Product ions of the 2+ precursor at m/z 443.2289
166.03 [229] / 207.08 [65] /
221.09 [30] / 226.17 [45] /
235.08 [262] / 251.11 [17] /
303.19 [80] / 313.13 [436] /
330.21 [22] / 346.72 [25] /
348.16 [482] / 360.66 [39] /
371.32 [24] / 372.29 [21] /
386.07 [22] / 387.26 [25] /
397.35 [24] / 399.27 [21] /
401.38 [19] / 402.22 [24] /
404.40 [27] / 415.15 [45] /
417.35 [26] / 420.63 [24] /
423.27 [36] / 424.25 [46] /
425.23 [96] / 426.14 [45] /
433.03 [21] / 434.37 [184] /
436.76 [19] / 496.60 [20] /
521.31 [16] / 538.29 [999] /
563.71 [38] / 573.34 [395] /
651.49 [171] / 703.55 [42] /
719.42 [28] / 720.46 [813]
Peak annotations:
m/z 166.03: y1
m/z 207.08: a2
m/z 235.08: b2
m/z 313.13: y2
m/z 330.21: b3-H2O
m/z 348.16: b3
m/z 423.27: y3-H2O
m/z 424.25: y3-NH3
m/z 434.37: p-H2O^2
m/z 538.29: y4
m/z 573.34: b5
m/z 651.49: y5
m/z 720.46: b6
Candidate sequences:
#1 AYLPQFF, 95%
Modifications: none
Elemental formula: C46H60N8O10
Calculated mass: 884.4432 Da
Error: +0.0 ppm
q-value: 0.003
Termini: one end was not made by the enzyme

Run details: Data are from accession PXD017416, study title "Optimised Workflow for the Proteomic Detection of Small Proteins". Taxonomy: Bacillus subtilis subsp. subtilis str. 168. It compares small protein enrichment on small-pore solid phase material, alternative proteases to trypsin (Lys-C, Arg-C, chymotrypsin) and a proteogenomic search database, and applies the protocol to cells grown under 14 conditions. Sample details: strain: 168 trp+; material: cells; extract: trypsin digest; method: LTQ Orbitrap Elite, CID. Enzyme: trypsin. The experiment used CID for fragmentation. Fragment masses are of low resolution, good to about 0.5 m/z.